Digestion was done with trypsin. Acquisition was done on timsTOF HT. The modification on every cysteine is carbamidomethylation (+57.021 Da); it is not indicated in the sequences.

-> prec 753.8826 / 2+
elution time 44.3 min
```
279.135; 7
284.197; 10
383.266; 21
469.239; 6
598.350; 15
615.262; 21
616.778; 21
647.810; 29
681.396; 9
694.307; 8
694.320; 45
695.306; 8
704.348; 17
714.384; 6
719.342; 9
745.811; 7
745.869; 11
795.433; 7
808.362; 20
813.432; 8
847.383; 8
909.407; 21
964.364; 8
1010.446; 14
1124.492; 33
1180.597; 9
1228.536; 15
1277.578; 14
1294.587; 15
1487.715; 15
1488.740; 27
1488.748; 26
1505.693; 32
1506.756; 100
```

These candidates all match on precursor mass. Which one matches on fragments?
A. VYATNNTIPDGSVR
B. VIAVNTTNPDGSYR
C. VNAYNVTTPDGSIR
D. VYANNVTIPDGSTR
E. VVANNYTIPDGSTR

Answer: B

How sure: secure
Peak assignments: p (1506.756), y6 (694.320), y10 (1124.492), y12++ (647.810), b4 (383.266), y8 (909.407), y7 (808.362), y13++ (704.348), b6 (598.350), y12 (1294.587), y12-NH3 (1277.578), y9 (1010.446), b3 (284.197), b7-H2O (681.396), b8 (813.432), b8-H2O (795.433)